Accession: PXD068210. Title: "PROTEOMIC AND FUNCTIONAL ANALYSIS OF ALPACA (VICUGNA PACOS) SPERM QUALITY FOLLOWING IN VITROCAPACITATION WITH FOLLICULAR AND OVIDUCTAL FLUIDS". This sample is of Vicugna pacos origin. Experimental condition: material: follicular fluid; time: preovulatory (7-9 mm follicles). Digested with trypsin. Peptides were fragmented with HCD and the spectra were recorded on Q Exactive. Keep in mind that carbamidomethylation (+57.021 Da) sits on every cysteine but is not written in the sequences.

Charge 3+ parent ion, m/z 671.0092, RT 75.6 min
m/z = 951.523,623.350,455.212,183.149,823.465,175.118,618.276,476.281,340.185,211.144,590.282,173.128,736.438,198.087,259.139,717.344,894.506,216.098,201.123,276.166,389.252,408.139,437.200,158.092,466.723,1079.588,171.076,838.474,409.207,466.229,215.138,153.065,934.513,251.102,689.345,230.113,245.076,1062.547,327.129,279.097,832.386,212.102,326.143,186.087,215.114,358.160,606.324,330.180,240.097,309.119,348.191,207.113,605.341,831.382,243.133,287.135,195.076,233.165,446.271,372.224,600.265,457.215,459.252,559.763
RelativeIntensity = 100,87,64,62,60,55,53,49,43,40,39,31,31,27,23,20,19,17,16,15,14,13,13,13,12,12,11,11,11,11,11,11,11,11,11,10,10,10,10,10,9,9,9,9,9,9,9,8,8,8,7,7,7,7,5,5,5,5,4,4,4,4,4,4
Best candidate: PLEDYVNTQGASLFSLTR (0.99)
PTMs: none | Formula: C89H139N23O30 | Calculated mass: 2010.0058 Da | Explained intensity: 87% | Backbone bonds with an ion: 16 of 17 | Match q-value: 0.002 | Measured neutral mass: 2010.006 Da | Cleavage: one end was not made by the enzyme
Annotated peaks:
- y9, 951.52
- y5, 623.35
- b4, 455.21
- a2, 183.15
- y7, 823.47
- y1, 175.12
- b5, 618.28
- y4, 476.28
- b3, 340.19
- b2, 211.14
- a5, 590.28
- internal-SL-CO, 173.13
- y6, 736.44
- internal-NT-H2O, 198.09
- y2-NH3, 259.14
- b6, 717.34
- y8, 894.51
- internal-NT, 216.10
- internal-SL, 201.12
- y2, 276.17
- y3, 389.25
- internal-EDY, 408.14
- b4-H2O, 437.20
- y1-NH3, 158.09
- y10, 1079.59
- internal-LT, 215.14
- internal-DY-CO, 251.10
- a6, 689.35
- internal-TQ, 230.11
- internal-ED, 245.08
- y10-NH3, 1062.55
- internal-DY, 279.10
- internal-TQ-H2O, 212.10
- internal-QG, 186.09
- internal-LED, 358.16
- y5-NH3, 606.32
- internal-SLF-H2O, 330.18
- internal-SLF, 348.19
- y5-H2O, 605.34
- b7, 831.38
- internal-LE, 243.13
- internal-TQG, 287.14
- y3-NH3, 372.22
- b5-H2O, 600.27
- y4-NH3, 459.25